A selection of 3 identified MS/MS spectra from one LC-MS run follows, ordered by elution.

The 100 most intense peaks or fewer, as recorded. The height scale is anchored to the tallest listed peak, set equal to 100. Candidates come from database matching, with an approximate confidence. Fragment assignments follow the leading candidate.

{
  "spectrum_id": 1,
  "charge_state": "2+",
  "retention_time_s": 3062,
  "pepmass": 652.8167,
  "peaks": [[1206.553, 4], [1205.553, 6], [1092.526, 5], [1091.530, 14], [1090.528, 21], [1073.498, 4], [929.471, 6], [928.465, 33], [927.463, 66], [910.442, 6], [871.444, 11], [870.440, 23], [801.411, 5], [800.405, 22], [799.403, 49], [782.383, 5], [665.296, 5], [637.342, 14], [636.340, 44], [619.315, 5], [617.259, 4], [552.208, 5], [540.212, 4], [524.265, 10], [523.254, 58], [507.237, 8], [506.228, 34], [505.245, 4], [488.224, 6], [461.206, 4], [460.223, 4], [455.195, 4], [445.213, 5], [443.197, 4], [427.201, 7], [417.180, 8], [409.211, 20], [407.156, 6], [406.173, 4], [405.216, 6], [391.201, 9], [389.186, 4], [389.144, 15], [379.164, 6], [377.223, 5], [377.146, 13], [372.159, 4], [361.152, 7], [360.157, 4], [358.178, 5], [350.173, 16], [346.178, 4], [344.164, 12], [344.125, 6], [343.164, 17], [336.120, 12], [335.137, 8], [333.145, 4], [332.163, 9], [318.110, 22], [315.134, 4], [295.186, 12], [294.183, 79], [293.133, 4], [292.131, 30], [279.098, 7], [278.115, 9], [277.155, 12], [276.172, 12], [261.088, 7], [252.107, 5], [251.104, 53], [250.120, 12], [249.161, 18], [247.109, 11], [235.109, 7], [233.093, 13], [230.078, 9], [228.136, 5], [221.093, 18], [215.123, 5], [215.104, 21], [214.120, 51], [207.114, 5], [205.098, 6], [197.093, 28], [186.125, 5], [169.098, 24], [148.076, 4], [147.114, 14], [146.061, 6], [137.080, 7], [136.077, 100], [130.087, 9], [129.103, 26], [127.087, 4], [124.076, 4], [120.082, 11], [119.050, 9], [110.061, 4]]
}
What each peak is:
147.114: y1+ +K
294.183: y2+ +F
409.211: y3+ +D
523.254: y4+ +N
636.340: y5+ +I
799.403: y6+ +Y
870.440: y7+ +A
927.463: y8+ +G
1090.528: y9+ +Y
1205.553: y10+ +N[+0.9840]
215.104: b2+ +VN[+0.9840]
506.228: b5+ +YGA
782.383: b7+ +YI
129.103: y1-H2O+
130.087: y1-NH3+
276.172: y2-H2O+
277.155: y2-NH3+
391.201: y3-H2O+
505.245: y4-H2O+
619.315: y5-NH3+
910.442: y8-NH3+
1073.498: y9-NH3+
197.093: b2-H2O+
360.157: b3-H2O+
417.180: b4-H2O+
350.173: a3+
207.114: internal-AY-CO
221.093: internal-YG
228.136: internal-IN
230.078: internal-ND
235.109: internal-AY
251.104: internal-N[+0.9840]Y-CO
279.098: internal-N[+0.9840]Y
292.131: internal-YGA
336.120: internal-N[+0.9840]YG
343.164: internal-IND
377.146: internal-NDF
405.216: internal-GAYI
407.156: internal-N[+0.9840]YGA
455.195: internal-YGAY
120.082: imm F
136.077: imm Y
137.080: imm Y isotope
252.107: internal-N[+0.9840]Y-CO isotope
293.133: internal-YGA isotope
295.186: y2+ isotope
637.342: y5+ isotope
800.405: y6+ isotope
801.411: y6+ 2nd isotope
871.444: y7+ isotope
928.465: y8+ isotope
929.471: y8+ 2nd isotope
1091.530: y9+ isotope
1092.526: y9+ 2nd isotope
1206.553: y10+ isotope
Top hit: VN[+0.9840]YGAYINDFK, probability 0.95
Calculated monoisotopic mass: 1303.6085 Da; Bond coverage: 10 of 10; Protein's organism: Homo sapiens

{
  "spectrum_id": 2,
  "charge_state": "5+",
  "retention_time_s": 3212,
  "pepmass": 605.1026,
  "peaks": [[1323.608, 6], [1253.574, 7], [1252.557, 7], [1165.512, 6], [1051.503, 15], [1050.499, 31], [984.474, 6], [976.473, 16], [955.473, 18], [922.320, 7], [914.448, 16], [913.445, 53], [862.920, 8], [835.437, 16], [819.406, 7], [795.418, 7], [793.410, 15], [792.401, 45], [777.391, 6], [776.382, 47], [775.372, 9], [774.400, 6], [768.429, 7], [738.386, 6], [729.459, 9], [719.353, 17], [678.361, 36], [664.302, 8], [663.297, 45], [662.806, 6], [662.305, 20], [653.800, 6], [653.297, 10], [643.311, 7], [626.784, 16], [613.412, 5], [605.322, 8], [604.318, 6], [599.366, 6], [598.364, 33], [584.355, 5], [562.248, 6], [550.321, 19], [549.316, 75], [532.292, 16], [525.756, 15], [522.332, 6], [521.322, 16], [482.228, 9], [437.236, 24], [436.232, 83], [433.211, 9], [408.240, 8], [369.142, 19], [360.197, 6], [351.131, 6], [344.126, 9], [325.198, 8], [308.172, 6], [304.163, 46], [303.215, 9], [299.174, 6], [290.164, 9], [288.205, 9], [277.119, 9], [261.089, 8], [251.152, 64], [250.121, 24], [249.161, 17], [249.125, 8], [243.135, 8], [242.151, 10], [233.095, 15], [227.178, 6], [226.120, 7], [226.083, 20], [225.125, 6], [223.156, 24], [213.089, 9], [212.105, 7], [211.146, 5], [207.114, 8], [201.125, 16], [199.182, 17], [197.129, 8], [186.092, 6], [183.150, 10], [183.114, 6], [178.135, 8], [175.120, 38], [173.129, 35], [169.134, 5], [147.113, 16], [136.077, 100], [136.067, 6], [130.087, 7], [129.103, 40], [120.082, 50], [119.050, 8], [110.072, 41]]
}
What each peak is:
175.120: y1+ +R
304.163: y2+ +E
433.211: y3+ +E
562.248: y4+ +E
663.297: y5+ +T
776.382: y6+ +L
913.445: y7+ +H
1050.499: y8+ +H
525.756: y8++
1165.512: y9+ +D
1252.557: y10+ +S
626.784: y10++
1323.608: y11+ +A
662.305: y11++
251.152: b2+ +HL
308.172: b3+ +G
436.232: b4+ +Q
549.316: b5+ +I
678.361: b6+ +E
792.401: b7+ +N
955.473: b8+ +Y
653.297: y11-H2O++
290.164: b3-H2O+
532.292: b5-NH3+
774.400: b7-H2O+
775.372: b7-NH3+
223.156: a2+
408.240: a4+
521.322: a5+
173.129: internal-SL-CO
183.114: internal-SL-H2O
199.182: internal-LL-CO
201.125: internal-SL
225.125: internal-IE-H2O
227.178: internal-LL
242.151: internal-QI
243.135: internal-IE
299.174: internal-LGQ
110.072: imm H
136.077: imm Y
437.236: b4+ isotope
550.321: b5+ isotope
653.800: y11-H2O++ isotope
662.806: y11++ isotope
664.302: y5+ isotope
777.391: y6+ isotope
793.410: b7+ isotope
914.448: y7+ isotope
1051.503: y8+ isotope
Top hit: HLGQIENYLQTSSLLASDHHLTEEER via the M+1 peak, probability 0.90
Calculated monoisotopic mass: 3019.4635 Da; Bond coverage: 18 of 25; Protein's organism: Homo sapiens

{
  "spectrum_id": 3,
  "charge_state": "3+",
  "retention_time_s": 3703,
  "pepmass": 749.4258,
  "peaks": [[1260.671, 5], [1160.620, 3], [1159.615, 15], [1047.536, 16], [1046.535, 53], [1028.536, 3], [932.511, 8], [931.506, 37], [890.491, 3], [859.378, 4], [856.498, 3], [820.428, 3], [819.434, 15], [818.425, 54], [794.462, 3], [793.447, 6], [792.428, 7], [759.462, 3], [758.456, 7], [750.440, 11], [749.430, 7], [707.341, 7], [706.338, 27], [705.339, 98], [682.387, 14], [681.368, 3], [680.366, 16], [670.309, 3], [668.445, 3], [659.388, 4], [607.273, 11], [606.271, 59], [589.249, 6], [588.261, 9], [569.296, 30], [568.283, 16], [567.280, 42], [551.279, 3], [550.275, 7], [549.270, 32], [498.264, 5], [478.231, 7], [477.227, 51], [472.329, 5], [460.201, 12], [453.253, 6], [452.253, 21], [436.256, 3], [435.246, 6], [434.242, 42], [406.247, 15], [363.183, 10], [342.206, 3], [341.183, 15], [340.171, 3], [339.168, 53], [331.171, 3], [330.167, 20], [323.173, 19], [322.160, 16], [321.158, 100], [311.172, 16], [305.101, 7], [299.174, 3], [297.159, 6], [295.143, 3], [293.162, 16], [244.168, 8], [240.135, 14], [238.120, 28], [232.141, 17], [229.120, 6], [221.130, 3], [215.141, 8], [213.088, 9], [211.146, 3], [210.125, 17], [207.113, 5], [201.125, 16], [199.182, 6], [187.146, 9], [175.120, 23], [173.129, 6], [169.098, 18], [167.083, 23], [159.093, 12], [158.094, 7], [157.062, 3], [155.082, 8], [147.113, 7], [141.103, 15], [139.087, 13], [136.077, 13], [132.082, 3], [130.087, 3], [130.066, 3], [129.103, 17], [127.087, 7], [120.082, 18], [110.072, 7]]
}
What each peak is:
175.120: y1+ +R
232.141: y2+ +G
363.183: y3+ +M
477.227: y4+ +N
606.271: y5+ +E
705.339: y6+ +V
818.425: y7+ +L
931.506: y8+ +I
1046.535: y9+ +D
1159.615: y10+ +L
158.094: y1-NH3+
460.201: y4-NH3+
588.261: y5-H2O+
589.249: y5-NH3+
749.430: precursor+++
342.206: internal-LDI
120.082: imm F
478.231: y4+ isotope
607.273: y5+ isotope
706.338: y6+ isotope
707.341: y6+ 2nd isotope
819.434: y7+ isotope
932.511: y8+ isotope
1047.536: y9+ isotope
1160.620: y10+ isotope
Top hit: [+42.0106]-LFLTGKLGSKLDILVENMGR, probability 0.95
Calculated monoisotopic mass: 2245.2504 Da; Bond coverage: 10 of 19; Protein's organism: Homo sapiens

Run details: The biological material was derived from Homo sapiens. Digested with trypsin. Fragmented by HCD.